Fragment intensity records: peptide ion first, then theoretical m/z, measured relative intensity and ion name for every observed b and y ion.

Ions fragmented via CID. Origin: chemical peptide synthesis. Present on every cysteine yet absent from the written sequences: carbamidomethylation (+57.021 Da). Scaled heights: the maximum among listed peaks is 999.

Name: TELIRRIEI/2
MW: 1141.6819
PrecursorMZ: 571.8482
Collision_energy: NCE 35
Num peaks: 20
231.0975 153 b2
261.1445 32 y2
307.1870 1 b5(2+)
344.1816 74 b3
374.2286 9 y3
385.2376 213 b6(2+)
400.2610 292 y6(2+)
441.7796 124 b7(2+)
456.8031 999 y7(2+)
457.2657 999 b4
506.3009 636 b8(2+)
521.3244 38 y8(2+)
530.3297 79 y4
613.3668 52 b5
686.4308 15 y5
769.4679 21 b6
799.5148 10 y6
882.5519 11 b7
912.5989 13 y7
1011.5945 15 b8

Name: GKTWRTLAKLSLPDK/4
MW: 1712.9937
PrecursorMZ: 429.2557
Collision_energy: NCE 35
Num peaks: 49
144.0893 1 b3(2+)
147.1128 51 y1
180.0999 9 y3(2+)
186.1237 87 b2
210.4555 2 b5(3+)
236.6419 6 y4(2+)
237.1290 6 b4(2+)
244.1380 10 b6(3+)
262.1397 15 y2
267.5007 2 y7(3+)
280.1579 6 y5(2+)
287.1714 16 b3
305.5117 1 b8(3+)
315.1795 24 b5(2+)
336.7000 57 y6(2+)
348.2101 10 b9(3+)
359.1925 164 y3
362.5570 15 y10(3+)
365.7034 12 b6(2+)
385.9048 99 b10(3+)
400.7475 26 y7(2+)
414.9154 148 b11(3+)
422.2454 11 b7(2+)
436.2660 8 y8(2+)
452.6101 27 b12(3+)
457.7640 36 b8(2+)
472.2766 67 y4
473.2507 25 b4
510.2997 999 y13(3+)
521.8115 130 b9(2+)
523.3033 453 b14(3+)
543.3319 48 y10(2+)
559.3086 158 y5
578.3535 57 b10(2+)
621.3824 9 y11(2+)
621.8695 9 b11(2+)
629.3518 12 b5
672.3926 41 y6
678.4115 74 b12(2+)
714.4221 7 y12(2+)
730.3995 17 b6
784.4514 1 b14(2+)
800.4876 4 y7
843.4835 8 b7
871.5247 1 y8
914.5207 21 b8
984.6088 1 y9
1042.6156 1 b9
1085.6565 1 y10

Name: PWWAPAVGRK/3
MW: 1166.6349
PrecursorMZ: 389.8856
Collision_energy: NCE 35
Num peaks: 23
147.1128 13 y1
152.1106 1 y2(2+)
180.6213 5 y3(2+)
230.1555 141 y4(2+)
265.6741 3 y5(2+)
284.1393 328 b2
303.2139 5 y2
314.2005 488 y6(2+)
349.7190 104 y7(2+)
360.2354 278 y3
442.7587 999 y8(2+)
459.3038 281 y4
470.2187 39 b3
511.2720 13 b9(2+)
530.3409 125 y5
535.7983 442 y9(2+)
541.2558 280 b4
627.3937 230 y6
638.3085 2 b5
698.4308 53 y7
709.3456 130 b6
808.4141 1 b7
884.5101 3 y8

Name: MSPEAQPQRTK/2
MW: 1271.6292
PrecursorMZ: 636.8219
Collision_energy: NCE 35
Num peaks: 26
219.0798 4 b2
248.1605 10 y2
315.1901 20 y5(2+)
316.1326 5 b3
379.2194 8 y6(2+)
404.2616 28 y3
414.7379 33 y7(2+)
445.1751 24 b4
479.2592 19 y8(2+)
513.2453 14 b9(2+)
516.2123 46 b5
527.7856 999 y9(2+)
532.3202 7 y4
563.7691 16 b10(2+)
571.3016 120 y10(2+)
629.3729 251 y5
644.2708 6 b6
741.3236 23 b7
757.4315 52 y6
828.4686 100 y7
869.3822 8 b8
957.5112 24 y8
1025.4833 20 b9
1054.5640 66 y9
1126.5310 15 b10
1141.5961 5 y10

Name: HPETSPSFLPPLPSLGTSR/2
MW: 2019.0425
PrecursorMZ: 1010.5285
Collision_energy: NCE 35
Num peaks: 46
363.1987 3 y3
364.1616 8 b3
420.2201 18 y4
464.2665 4 y9(2+)
465.2092 10 b4
512.7929 16 y10(2+)
533.3042 9 y5
547.2693 1 b10(2+)
552.2413 45 b5
569.3350 11 y11(2+)
620.3362 12 y6
649.2940 14 b6
652.3377 9 b12(2+)
686.3852 9 y13(2+)
717.3890 181 y7
734.9116 15 y14(2+)
736.3260 21 b7
744.3801 16 b14(2+)
778.4276 25 y15(2+)
828.9514 13 y16(2+)
829.4329 36 b16(2+)
830.4730 19 y8
883.3945 39 b8
893.4727 22 y17(2+)
923.4727 24 b18(2+)
927.5258 65 y9
941.9991 306 y18(2+)
996.4785 300 b9
1024.5786 999 y10
1093.5312 27 b10
1137.6626 107 y11
1190.5841 19 b11
1284.7311 42 y12
1303.6681 93 b12
1371.7631 22 y13
1400.7208 6 b13
1468.8158 283 y14
1487.7529 8 b14
1555.8479 71 y15
1600.8369 5 b15
1656.8955 293 y16
1657.8584 207 b16
1758.9061 3 b17
1785.9381 279 y17
1845.9381 14 b18
1882.9908 11 y18

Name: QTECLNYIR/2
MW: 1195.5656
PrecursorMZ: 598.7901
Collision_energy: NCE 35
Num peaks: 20
175.1190 106 y1
230.1135 62 b2
283.1583 1 y4(2+)
288.2030 405 y2
339.7003 2 y5(2+)
359.1561 115 b3
419.7156 156 y6(2+)
451.2664 730 y3
484.2369 245 y7(2+)
519.1868 17 b4
534.7607 37 y8(2+)
565.3093 999 y4
632.2708 29 b5
678.3933 446 y5
746.3138 32 b6
838.4240 310 y6
909.3771 23 b7
967.4666 255 y7
1022.4612 39 b8
1068.5143 23 y8